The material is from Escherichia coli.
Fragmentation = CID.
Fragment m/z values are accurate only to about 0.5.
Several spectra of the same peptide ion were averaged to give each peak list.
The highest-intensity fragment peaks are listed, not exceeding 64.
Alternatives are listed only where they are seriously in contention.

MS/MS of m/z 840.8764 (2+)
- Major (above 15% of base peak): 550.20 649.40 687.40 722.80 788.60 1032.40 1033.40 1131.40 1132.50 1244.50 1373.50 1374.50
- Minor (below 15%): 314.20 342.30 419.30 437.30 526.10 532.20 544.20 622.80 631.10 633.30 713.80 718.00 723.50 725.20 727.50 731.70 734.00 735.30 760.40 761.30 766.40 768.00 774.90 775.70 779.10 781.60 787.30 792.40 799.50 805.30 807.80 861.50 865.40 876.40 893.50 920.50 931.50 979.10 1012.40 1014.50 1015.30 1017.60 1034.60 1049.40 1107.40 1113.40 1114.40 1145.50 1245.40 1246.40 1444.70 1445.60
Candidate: LDQM[Oxidation]EQDGVVLEAMS [99%]
Chemical formula: C68H113N17O28S2
Share of listed intensity explained: 54%
Bonds covered: 8 of 14
Protein: Transcriptional repressor MprA (mprA, P0ACR9)
Order not fixed by the main ion series: L1-E5, G8-V9, M14-S15
Explained peaks: 437.30 (y4), 550.20 (y5), 649.40 (y6), 805.30 (y8), 920.50 (y9), 633.30 (b5), 761.30 (b6), 876.40 (b7), 1032.40 (b9), 1131.40 (b10), 1244.50 (b11), 1373.50 (b12), 1444.70 (b13), 532.20 (y5-H2O), 787.30 (y8-H2O), 1014.50 (b9-H2O), 1113.40 (b10-H2O), 1033.40 (b9 iso1), 1132.50 (b10 iso1), 1245.40 (b11 iso1), 1374.50 (b12 iso1), 1445.60 (b13 iso1)